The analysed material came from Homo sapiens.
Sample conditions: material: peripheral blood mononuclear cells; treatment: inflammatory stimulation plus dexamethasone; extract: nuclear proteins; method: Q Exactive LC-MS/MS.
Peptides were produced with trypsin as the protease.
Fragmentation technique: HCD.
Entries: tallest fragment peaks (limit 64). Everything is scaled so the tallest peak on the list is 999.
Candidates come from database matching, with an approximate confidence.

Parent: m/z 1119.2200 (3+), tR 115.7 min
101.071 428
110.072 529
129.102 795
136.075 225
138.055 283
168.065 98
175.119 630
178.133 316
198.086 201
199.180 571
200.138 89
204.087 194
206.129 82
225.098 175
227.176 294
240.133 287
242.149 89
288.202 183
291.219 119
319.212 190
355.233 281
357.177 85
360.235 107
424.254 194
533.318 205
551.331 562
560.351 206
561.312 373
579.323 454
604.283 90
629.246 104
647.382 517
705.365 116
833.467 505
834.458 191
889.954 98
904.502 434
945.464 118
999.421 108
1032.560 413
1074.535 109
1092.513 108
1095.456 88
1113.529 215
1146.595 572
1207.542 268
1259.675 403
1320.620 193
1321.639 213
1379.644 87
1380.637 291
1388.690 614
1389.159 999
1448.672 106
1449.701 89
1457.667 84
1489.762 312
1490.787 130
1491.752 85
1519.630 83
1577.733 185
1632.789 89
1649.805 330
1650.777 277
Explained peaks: 175.119 y1; 360.235 y3; 560.351 y5; 647.382 y6; 833.467 y7; 904.502 y8; 1032.560 y9; 1146.595 y10; 1259.675 y11; 1489.762 y13; 1649.805 y14; 1074.535 y18²⁺; 1388.690 y24²⁺; 227.176 b2; 355.233 b3; 579.323 b5; 1092.513 b10; 1207.542 b11; 604.283 b11²⁺; 1320.620 b12; 1577.733 b14; 1632.789 y14-NH3; 1379.644 y24-H2O²⁺; 1448.672 y25-NH3²⁺; 424.254 b4-H2O; 561.312 b5-H2O; 945.464 b9-H2O; 1389.159 b24-H2O²⁺; 199.180 a2; 551.331 a5; 225.098 internal SH; 242.149 internal IQ; 357.177 internal DLQ; 101.071 imm. Q; 110.072 imm. H
Candidate peptides:
#1 LIQSHPESAEDLQEKC[Carbamidomethyl]TELNQAWSSLGKR isolated at M+1	fairly confident
Mods: carbamidomethylation on C16 | Explained intensity: 68% | Backbone bonds with an ion: 18 of 28 | Protein match: Spectrin alpha chain, non-erythrocytic 1 (SPTAN1, Q13813) | Position in protein: 1299-1327 | Measured neutral mass: 3354.638 Da (M+1 peak)